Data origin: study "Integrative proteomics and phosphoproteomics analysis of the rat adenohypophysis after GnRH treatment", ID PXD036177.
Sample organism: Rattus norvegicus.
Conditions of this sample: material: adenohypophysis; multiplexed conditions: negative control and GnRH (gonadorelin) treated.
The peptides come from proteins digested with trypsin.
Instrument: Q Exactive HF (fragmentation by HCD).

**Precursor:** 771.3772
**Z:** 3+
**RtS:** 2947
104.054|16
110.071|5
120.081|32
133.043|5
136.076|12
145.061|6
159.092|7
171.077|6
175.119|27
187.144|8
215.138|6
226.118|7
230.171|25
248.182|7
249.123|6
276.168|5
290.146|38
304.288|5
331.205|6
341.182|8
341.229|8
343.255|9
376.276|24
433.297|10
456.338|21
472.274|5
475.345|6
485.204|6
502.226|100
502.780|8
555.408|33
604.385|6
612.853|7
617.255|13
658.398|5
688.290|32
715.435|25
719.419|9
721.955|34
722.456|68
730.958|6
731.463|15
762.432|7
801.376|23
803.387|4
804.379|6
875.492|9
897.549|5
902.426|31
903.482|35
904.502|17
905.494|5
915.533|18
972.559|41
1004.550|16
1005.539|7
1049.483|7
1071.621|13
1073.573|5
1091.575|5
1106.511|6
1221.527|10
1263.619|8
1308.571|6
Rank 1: [TMT6plex]-LLVC[Carbamidomethyl]GMTSN[Deamidated]GFTIADPDDR
Chance of being right: 0.99
Explained intensity: 54%; Backbone bonds with an ion: 15 of 18; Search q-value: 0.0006; Stretches of unproven order: G5-T7, P16-D17
Matched peaks: 175.119 y1, 290.146 y2, 502.226 y4, 617.255 y5, 688.290 y6, 801.376 y7, 902.426 y8, 1049.483 y9, 1106.511 y10, 1221.527 y11, 1308.571 y12, 343.255 b1, 456.338 b2, 555.408 b3, 715.435 b4, 1004.550 b7, 1091.575 b8, 1263.619 b10, 485.204 y4-NH3, 1073.573 b8-H2O, 187.144 internal TI-CO, 215.138 internal TI, 249.123 internal FT, 104.054 imm(M), 120.081 imm(F), 133.043 imm(C(cam)), 230.171 tag ion